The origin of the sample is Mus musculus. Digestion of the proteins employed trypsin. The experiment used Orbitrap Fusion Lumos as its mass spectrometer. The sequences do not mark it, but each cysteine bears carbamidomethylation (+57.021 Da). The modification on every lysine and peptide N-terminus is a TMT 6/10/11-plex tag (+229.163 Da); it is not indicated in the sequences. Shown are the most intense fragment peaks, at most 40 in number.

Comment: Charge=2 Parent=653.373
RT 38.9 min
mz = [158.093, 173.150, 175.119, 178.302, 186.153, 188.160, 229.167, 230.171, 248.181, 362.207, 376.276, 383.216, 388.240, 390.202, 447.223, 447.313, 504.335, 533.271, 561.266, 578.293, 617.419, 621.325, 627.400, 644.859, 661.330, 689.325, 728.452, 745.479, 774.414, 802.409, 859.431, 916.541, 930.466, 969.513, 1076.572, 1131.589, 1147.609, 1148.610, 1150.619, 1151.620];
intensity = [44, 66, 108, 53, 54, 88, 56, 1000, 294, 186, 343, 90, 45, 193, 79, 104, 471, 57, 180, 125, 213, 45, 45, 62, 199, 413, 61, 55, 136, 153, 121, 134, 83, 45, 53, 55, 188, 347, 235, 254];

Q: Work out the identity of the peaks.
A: {"cleaved tag": 230.171, "a1": 362.207, "y1": 376.276, "b1": 390.202, "b2": 447.223, "y2": 447.313, "y3": 504.335, "a3": 533.271, "b3": 561.266, "y4": 617.419, "p-NH3(2+)": 644.859, "a4": 661.330, "b4": 689.325, "y5-NH3": 728.452, "y5": 745.479, "a5": 774.414, "b5": 802.409, "b6": 859.431, "y7": 916.541, "b7": 930.466}

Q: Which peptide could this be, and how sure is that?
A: {"CGNQIGAK": 0.99}

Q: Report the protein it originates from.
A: Tubulin beta-3 chain (Tubb3, Q9ERD7), residues 12 to 19 (shared; other genes: 6).

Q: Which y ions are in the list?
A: y1, y2, y3, y4, y5 and y7.

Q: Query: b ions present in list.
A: b1, b2, b3, b4, b5, b6 and b7.